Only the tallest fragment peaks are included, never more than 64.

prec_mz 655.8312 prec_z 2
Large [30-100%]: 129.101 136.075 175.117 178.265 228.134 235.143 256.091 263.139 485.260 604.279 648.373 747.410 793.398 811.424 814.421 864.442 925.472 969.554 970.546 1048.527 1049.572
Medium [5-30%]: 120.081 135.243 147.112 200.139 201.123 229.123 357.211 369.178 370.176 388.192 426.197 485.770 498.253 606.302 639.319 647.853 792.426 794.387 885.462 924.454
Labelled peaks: 136.075 -> imm Y, 175.117 -> y1+, 235.143 -> a2+, 263.139 -> b2+, 426.197 -> b3+, 604.279 -> y4+, 606.302 -> y9++, 814.421 -> y6+, 885.462 -> y7+, 1048.527 -> y8+
Possible peptides: {"VYYAPIWENR": "confident, 99%"}
Mods: none | Elemental formula: C63H87N15O16 | Calculated monoisotopic mass: 1309.6455 Da | Share of listed intensity explained: 30% | Measured neutral mass: 1309.648 Da

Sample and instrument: The sample was digested using trypsin. Method used for fragmentation: HCD.